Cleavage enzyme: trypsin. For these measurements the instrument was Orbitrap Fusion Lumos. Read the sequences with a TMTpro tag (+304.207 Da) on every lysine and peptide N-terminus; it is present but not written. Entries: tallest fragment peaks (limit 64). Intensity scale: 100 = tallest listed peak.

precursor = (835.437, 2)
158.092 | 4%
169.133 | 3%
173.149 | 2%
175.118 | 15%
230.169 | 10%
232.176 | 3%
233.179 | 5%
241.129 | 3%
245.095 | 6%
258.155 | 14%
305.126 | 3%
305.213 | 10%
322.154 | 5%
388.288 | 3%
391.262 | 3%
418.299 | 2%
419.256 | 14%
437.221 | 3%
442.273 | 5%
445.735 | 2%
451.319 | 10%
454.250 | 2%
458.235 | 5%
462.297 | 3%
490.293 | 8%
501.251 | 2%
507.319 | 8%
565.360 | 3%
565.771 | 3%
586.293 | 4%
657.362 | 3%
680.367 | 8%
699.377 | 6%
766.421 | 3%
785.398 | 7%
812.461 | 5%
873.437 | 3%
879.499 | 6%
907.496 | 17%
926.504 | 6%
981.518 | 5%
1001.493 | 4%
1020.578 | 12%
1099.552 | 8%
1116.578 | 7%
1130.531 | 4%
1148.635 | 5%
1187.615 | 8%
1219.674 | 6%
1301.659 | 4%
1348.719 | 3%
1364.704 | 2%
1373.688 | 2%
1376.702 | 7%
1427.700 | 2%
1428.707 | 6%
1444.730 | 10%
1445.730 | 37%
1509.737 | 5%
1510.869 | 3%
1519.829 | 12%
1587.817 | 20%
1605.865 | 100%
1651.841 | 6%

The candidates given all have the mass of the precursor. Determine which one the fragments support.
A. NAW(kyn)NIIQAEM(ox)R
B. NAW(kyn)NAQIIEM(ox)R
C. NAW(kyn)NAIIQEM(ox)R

It is A, NAW(kyn)NIIQAEM(ox)R. Ion types: b and y; matched: 10 for A, 7 for B and 7 for C.

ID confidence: probable
Annotation: 175.118: y1+ | 322.154: y2+ | 419.256: b1+ | 490.293: b2+ | 680.367: b3+ | 907.496: b5+ | 1020.578: b6+ | 1148.635: b7+ | 1219.674: b8+ | 1348.719: b9+ | 158.092: y1-NH3+ | 258.155: y2-CH4SO+ | 305.126: y2-NH3+ | 458.235: y4-CH4SO+ | 586.293: y5-CH4SO+ | 699.377: y6-CH4SO+ | 812.461: y7-CH4SO+ | 926.504: y8-CH4SO+ | 1116.578: y9-CH4SO+ | 1187.615: y10-CH4SO+ | 391.262: a1+ | 462.297: a2+ | 879.499: a5+ | 305.213: tag ion